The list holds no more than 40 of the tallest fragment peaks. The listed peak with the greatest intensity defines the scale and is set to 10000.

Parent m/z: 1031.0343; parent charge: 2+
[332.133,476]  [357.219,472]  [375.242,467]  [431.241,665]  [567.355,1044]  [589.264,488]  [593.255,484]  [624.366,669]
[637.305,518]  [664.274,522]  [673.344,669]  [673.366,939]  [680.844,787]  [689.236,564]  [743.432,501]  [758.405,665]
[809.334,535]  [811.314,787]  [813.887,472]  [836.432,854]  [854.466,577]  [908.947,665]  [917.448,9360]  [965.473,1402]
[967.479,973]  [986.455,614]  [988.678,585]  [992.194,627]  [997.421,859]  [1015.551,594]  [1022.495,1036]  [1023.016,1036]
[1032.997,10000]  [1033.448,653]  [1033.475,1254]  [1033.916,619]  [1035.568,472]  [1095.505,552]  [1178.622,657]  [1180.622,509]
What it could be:
1. KVPLEGTELEEYLEQQR (0.99)
Precursor error: +5.6 ppm
Intensity explained: 35%
Identified fragments:
[332.133,476](n/a)  [357.219,472](n/a)  [375.242,467](n/a)  [431.241,665](y3)  [567.355,1044](b5)  [589.264,488](n/a)  [593.255,484](n/a)  [624.366,669](b6)
[637.305,518](n/a)  [664.274,522](n/a)  [673.344,669](n/a)  [673.366,939](y5)  [680.844,787](n/a)  [689.236,564](n/a)  [743.432,501](n/a)  [758.405,665](n/a)
[809.334,535](n/a)  [811.314,787](n/a)  [813.887,472](n/a)  [836.432,854](y6)  [854.466,577](b8)  [908.947,665](y15-NH3^2+)  [917.448,9360](y15^2+)  [965.473,1402](y7)
[967.479,973](n/a)  [986.455,614](n/a)  [988.678,585](n/a)  [992.194,627](n/a)  [997.421,859](n/a)  [1015.551,594](n/a)  [1022.495,1036](n/a)  [1023.016,1036](n/a)
[1032.997,10000](n/a)  [1033.448,653](n/a)  [1033.475,1254](n/a)  [1033.916,619](n/a)  [1035.568,472](n/a)  [1095.505,552](n/a)  [1178.622,657](n/a)  [1180.622,509](n/a)

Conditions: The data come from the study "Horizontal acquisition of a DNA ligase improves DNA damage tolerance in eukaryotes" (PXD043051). Species: Adineta vaga. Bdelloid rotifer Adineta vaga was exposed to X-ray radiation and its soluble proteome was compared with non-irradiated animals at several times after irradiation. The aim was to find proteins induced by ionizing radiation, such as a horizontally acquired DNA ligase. Sample conditions: material: whole animal soluble protein extract. Peptides were generated by digestion with trypsin. What were the spectra measured on? timsTOF Pro.